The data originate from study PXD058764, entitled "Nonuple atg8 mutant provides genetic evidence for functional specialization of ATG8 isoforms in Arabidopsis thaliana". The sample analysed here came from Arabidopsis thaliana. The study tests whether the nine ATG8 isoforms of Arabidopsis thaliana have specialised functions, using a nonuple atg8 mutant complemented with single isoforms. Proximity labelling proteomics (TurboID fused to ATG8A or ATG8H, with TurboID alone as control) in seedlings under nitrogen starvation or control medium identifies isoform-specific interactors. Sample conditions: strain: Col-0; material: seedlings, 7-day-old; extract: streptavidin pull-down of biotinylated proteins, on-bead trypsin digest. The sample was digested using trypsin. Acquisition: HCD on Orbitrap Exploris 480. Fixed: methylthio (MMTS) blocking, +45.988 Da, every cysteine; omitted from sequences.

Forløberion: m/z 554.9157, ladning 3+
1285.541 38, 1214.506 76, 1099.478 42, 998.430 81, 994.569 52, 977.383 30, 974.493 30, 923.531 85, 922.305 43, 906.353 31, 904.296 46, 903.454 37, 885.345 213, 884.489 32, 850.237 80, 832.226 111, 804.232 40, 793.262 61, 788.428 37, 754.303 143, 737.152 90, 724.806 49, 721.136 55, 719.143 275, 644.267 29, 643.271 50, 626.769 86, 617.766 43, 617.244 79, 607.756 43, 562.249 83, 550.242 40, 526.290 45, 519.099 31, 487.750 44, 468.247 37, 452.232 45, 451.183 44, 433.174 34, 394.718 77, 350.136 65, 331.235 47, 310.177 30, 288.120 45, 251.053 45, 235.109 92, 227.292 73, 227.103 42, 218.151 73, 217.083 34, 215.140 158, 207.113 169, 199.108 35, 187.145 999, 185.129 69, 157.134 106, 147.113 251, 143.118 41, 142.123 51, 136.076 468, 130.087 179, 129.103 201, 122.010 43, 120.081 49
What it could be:
- TIYADTIMHCTGYK, 99%
Backbone bonds with an ion: 11 of 13
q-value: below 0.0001
Measured neutral mass: 1661.725 Da
Assigned peaks: 147.113 is y1; 310.177 is y2; 468.247 is y4; 617.244 is y5; 754.303 is y6; 885.345 is y7; 998.430 is y8; 1099.478 is y9; 550.242 is y9++; 1214.506 is y10; 607.756 is y10++; 1285.541 is y11; 643.271 is y11++; 724.806 is y12++; 215.140 is b2; 129.103 is y1-H2O; 130.087 is y1-NH3; 187.145 is a2; 207.113 is int(YA-CO); 217.083 is int(DT); 235.109 is int(YA); 251.053 is int(CT); 288.120 is int(ADT); 350.136 is int(YAD); 451.183 is int(YADT); 136.076 is Y immonium